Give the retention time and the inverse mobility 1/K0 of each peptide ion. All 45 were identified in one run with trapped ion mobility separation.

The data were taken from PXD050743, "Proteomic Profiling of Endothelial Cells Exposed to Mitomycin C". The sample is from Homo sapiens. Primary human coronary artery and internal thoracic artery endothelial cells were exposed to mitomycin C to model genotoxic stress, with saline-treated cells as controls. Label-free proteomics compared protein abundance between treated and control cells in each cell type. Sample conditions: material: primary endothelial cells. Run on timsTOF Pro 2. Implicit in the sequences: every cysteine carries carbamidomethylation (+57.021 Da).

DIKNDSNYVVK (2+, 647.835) RT 12.9 min; 1/K0 = 0.974
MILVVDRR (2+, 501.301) RT 20.1 min; 1/K0 = 0.881
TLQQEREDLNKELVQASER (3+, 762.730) RT 26.1 min; 1/K0 = 0.988
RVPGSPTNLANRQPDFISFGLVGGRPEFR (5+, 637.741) RT 47.7 min; 1/K0 = 0.941
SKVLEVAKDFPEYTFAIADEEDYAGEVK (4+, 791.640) RT 52.9 min; 1/K0 = 1.076
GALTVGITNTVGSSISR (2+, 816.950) RT 36.8 min; 1/K0 = 1.060
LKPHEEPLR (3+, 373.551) RT 11.7 min; 1/K0 = 0.702
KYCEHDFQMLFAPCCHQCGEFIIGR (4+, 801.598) RT 46.6 min; 1/K0 = 0.904
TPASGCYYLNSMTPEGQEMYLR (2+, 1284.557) RT 44.4 min; 1/K0 = 1.302
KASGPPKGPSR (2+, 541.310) RT 5.4 min; 1/K0 = 0.854
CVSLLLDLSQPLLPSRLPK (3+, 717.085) RT 60.2 min; 1/K0 = 0.978
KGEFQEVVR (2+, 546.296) RT 12.9 min; 1/K0 = 0.893
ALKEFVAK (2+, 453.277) RT 12.6 min; 1/K0 = 0.807
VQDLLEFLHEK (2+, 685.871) RT 47.6 min; 1/K0 = 0.997
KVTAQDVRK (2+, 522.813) RT 5.6 min; 1/K0 = 0.881
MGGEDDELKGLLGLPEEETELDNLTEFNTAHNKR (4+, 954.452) RT 55.8 min; 1/K0 = 1.109
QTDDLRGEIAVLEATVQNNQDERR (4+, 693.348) RT 49.4 min; 1/K0 = 0.946
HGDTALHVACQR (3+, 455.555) RT 8.2 min; 1/K0 = 0.791
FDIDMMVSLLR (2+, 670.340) RT 62.0 min; 1/K0 = 0.967
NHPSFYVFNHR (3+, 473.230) RT 20.7 min; 1/K0 = 0.785
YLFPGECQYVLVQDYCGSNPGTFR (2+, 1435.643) RT 53.6 min; 1/K0 = 1.389
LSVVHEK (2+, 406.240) RT 7.9 min; 1/K0 = 0.797
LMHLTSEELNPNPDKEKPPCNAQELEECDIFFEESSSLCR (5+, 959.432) RT 48.1 min; 1/K0 = 1.090
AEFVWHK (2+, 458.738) RT 17.4 min; 1/K0 = 0.808
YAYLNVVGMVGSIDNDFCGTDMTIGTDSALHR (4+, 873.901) RT 60.8 min; 1/K0 = 1.117
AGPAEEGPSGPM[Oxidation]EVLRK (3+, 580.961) RT 20.1 min; 1/K0 = 0.836
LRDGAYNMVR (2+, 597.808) RT 12.6 min; 1/K0 = 0.930
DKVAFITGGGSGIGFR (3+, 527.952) RT 37.3 min; 1/K0 = 0.774
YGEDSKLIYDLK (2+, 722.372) RT 28.1 min; 1/K0 = 1.073
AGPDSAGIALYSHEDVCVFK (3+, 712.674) RT 39.5 min; 1/K0 = 0.907
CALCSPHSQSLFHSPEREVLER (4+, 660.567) RT 25.2 min; 1/K0 = 0.925
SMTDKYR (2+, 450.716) RT 6.7 min; 1/K0 = 0.815
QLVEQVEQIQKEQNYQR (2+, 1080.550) RT 25.5 min; 1/K0 = 1.280
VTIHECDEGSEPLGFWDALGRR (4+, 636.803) RT 47.0 min; 1/K0 = 0.919
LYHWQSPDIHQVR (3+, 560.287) RT 23.5 min; 1/K0 = 0.889
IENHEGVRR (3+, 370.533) RT 5.3 min; 1/K0 = 0.706
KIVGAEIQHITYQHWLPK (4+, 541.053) RT 34.1 min; 1/K0 = 0.834
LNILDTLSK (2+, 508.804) RT 42.5 min; 1/K0 = 0.855
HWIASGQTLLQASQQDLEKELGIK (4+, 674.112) RT 56.6 min; 1/K0 = 0.940
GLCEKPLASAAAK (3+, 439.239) RT 13.0 min; 1/K0 = 0.779
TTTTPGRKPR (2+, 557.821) RT 3.6 min; 1/K0 = 0.868
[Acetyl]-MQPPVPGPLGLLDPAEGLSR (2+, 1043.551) RT 63.1 min; 1/K0 = 1.206
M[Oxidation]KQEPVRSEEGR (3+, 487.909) RT 5.5 min; 1/K0 = 0.831
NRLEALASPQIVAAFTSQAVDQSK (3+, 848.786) RT 53.8 min; 1/K0 = 1.113
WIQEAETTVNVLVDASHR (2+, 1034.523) RT 49.7 min; 1/K0 = 1.304